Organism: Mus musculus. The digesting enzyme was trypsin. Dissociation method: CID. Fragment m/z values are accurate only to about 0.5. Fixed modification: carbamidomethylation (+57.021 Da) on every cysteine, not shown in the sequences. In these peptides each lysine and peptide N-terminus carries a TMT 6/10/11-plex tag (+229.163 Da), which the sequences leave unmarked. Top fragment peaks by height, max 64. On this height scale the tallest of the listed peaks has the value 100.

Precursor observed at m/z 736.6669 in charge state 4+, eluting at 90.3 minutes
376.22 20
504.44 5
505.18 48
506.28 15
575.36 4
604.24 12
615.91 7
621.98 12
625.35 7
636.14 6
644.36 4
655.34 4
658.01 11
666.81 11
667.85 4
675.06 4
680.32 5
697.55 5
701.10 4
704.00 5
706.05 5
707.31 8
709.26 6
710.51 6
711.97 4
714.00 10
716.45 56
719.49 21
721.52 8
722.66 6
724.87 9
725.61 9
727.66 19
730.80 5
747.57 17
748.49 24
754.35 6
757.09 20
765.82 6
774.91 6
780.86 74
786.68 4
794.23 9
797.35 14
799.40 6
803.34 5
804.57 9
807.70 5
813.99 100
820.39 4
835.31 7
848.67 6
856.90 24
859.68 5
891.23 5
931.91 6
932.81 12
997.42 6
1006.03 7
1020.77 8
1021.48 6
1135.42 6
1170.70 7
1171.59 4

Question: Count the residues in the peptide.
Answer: 19 residues long.

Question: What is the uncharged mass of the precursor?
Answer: 2942.638 Da, calculated as (m/z − 1.00728) × 4.

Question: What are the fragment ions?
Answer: 376.22 y1; 505.18 y2; 604.24 y3; 804.57 y5; 719.49 y8 2+; 797.35 y10 2+; 725.61 b10 2+; 932.81 b12 2+; 1006.03 b13 2+; 1170.70 b16 2+; 666.81 b9-H2O 2+; 716.45 b10-H2O 2+; 506.28 y2 isotope

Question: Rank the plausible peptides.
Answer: LQLCYQLTTVGKFEEAVEK 99%

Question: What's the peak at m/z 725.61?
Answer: The peak at m/z 725.61 is assigned to b10 2+, which represents the first 10 residues (LQLCYQLTTV), charge 2+.

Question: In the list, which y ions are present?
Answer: y1, y2, y3, y5, y8 and y10.